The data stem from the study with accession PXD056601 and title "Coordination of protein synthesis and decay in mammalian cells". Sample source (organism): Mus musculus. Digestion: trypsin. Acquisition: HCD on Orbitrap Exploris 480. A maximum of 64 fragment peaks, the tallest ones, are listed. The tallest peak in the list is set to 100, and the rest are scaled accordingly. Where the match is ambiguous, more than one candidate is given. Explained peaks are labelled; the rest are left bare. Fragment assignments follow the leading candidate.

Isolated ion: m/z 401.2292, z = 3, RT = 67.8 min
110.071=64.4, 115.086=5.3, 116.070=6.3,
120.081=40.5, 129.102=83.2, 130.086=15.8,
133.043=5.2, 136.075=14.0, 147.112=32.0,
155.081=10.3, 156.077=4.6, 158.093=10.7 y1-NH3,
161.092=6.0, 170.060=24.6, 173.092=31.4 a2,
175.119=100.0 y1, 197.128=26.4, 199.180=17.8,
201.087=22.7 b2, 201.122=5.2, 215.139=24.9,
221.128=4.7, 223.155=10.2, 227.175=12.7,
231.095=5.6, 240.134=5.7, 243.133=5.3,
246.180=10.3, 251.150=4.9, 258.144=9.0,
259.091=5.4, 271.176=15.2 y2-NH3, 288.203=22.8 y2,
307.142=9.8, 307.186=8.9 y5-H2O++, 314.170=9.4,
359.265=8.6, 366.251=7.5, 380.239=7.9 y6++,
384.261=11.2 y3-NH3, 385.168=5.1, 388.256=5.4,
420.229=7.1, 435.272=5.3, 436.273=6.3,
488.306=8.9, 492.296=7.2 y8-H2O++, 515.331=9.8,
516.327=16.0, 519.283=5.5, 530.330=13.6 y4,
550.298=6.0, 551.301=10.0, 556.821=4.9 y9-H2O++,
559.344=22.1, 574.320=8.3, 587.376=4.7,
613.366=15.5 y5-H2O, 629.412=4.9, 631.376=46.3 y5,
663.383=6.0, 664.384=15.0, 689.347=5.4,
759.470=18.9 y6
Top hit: AEELKTELLR (secure)
Mods: none
Theoretical neutral mass: 1200.6714 Da
Precursor mass error: -4.7 ppm
Explained intensity: 34%
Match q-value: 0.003
Organism: Mus musculus
Neutral mass: 1200.666 Da